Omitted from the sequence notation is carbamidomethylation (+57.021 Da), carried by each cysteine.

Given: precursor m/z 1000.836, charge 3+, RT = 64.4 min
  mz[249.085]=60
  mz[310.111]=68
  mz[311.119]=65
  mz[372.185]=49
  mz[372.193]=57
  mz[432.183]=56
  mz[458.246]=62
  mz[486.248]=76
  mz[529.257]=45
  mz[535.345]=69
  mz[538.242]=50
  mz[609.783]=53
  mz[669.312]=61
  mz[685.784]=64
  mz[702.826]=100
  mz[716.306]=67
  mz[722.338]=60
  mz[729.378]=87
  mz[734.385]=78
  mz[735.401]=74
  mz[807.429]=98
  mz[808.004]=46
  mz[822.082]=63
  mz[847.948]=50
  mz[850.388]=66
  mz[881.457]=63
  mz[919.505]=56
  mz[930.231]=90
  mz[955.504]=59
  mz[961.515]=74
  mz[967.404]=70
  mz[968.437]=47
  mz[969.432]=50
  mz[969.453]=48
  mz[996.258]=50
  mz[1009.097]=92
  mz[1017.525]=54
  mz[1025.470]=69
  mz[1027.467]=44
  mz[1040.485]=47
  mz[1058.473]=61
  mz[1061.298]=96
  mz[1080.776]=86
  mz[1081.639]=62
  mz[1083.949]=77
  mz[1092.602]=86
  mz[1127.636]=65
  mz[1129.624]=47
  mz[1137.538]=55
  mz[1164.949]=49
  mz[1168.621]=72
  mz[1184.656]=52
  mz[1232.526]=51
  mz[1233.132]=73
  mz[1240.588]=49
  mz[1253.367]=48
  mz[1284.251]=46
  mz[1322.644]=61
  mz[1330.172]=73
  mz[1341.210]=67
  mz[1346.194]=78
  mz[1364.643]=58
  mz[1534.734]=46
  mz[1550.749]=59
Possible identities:
  LAMLGIVGCIVPELFFSQGPWFDLSGF - uncertain
Annotation:
  mz[249.085]=60 (?)
  mz[310.111]=68 (?)
  mz[311.119]=65 (?)
  mz[372.185]=49 (?)
  mz[372.193]=57 (?)
  mz[432.183]=56 (?)
  mz[458.246]=62 (?)
  mz[486.248]=76 (?)
  mz[529.257]=45 (?)
  mz[535.345]=69 (?)
  mz[538.242]=50 (y5)
  mz[609.783]=53 (?)
  mz[669.312]=61 (?)
  mz[685.784]=64 (?)
  mz[702.826]=100 (?)
  mz[716.306]=67 (?)
  mz[722.338]=60 (?)
  mz[729.378]=87 (?)
  mz[734.385]=78 (?)
  mz[735.401]=74 (?)
  mz[807.429]=98 (?)
  mz[808.004]=46 (?)
  mz[822.082]=63 (?)
  mz[847.948]=50 (?)
  mz[850.388]=66 (?)
  mz[881.457]=63 (?)
  mz[919.505]=56 (?)
  mz[930.231]=90 (?)
  mz[955.504]=59 (?)
  mz[961.515]=74 (?)
  mz[967.404]=70 (?)
  mz[968.437]=47 (y8)
  mz[969.432]=50 (y8 iso1)
  mz[969.453]=48 (y8 iso1)
  mz[996.258]=50 (?)
  mz[1009.097]=92 (?)
  mz[1017.525]=54 (?)
  mz[1025.470]=69 (y9)
  mz[1027.467]=44 (?)
  mz[1040.485]=47 (?)
  mz[1058.473]=61 (?)
  mz[1061.298]=96 (?)
  mz[1080.776]=86 (?)
  mz[1081.639]=62 (?)
  mz[1083.949]=77 (?)
  mz[1092.602]=86 (?)
  mz[1127.636]=65 (b11)
  mz[1129.624]=47 (?)
  mz[1137.538]=55 (?)
  mz[1164.949]=49 (?)
  mz[1168.621]=72 (?)
  mz[1184.656]=52 (?)
  mz[1232.526]=51 (?)
  mz[1233.132]=73 (?)
  mz[1240.588]=49 (y11)
  mz[1253.367]=48 (?)
  mz[1284.251]=46 (?)
  mz[1322.644]=61 (?)
  mz[1330.172]=73 (?)
  mz[1341.210]=67 (?)
  mz[1346.194]=78 (?)
  mz[1364.643]=58 (?)
  mz[1534.734]=46 (y13)
  mz[1550.749]=59 (?)

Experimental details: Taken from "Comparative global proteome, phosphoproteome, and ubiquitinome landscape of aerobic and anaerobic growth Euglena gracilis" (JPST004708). The sample was taken from Euglena gracilis. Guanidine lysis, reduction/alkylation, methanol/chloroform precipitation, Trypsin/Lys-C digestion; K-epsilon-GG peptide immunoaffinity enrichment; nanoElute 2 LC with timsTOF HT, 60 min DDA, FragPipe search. Experimental condition: strain: NIES-48; material: cells; treatment: anaerobic (sealed, dark, no shaking, 2 days); medium: nitrogen-free modified Cramer-Myers medium pH 3.5; extract: K-epsilon-GG ubiquitin remnant peptide enrichment; method: timsTOF HT, 60 min gradient, DDA. The protease here was trypsin.